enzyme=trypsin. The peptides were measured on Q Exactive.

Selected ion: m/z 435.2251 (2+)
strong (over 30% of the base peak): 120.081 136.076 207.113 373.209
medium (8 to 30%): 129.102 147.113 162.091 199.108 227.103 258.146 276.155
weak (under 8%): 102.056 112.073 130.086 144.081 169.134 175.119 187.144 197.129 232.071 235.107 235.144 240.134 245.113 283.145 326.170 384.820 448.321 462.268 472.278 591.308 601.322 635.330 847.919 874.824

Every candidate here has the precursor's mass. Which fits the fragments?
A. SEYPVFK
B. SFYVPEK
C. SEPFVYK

B fits best. The counts of b and y ions that match are 1 for A, 5 for B and 1 for C.

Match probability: 99%
Labelled peaks: 147.11 [y1+], 276.16 [y2+], 373.21 [y3+], 472.28 [y4+], 235.11 [b2+], 129.10 [y1-H2O+], 130.09 [y1-NH3+], 258.15 [y2-H2O+], 207.11 [a2+], 169.13 [internal VP-CO], 197.13 [internal VP], 199.11 [internal PE-CO], 227.10 [internal PE], 326.17 [internal VPE], 102.06 [immonium E], 120.08 [immonium F], 136.08 [immonium Y]